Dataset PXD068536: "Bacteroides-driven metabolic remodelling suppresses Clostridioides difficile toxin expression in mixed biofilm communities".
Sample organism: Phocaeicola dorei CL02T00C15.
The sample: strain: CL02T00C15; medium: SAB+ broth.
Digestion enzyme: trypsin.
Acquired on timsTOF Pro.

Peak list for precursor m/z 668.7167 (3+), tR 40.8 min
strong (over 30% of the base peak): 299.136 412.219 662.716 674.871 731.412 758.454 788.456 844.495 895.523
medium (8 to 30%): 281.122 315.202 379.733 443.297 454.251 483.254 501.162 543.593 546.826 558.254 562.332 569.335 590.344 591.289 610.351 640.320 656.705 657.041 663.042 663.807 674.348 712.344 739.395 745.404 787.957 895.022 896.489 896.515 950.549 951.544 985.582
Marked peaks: 315.202: y3+ +PAK; 443.297: y4+ +K; 758.454: y7+ +PAF; 379.733: y7++; 985.582: y9+ +NI; 674.871: y12++ +PEH; 731.412: y13++ +I; 787.957: y14++ +I; 844.495: y15++ +I; 895.022: y16++ +T; 299.136: b3-H2O+; 412.219: b4-H2O+; 662.716: prec-H2O+++; 663.042: prec-NH3+++; 591.289: PEHNI internal
Assignment: NTTIIIPEHNIPAFKPAK - firm
PTMs: none
Molecular formula: C93H150N24O25
Precursor mass error: +3.9 ppm
Explained intensity: 57%
Cleavages seen: 9 of 17
Neutral mass: 2003.128 Da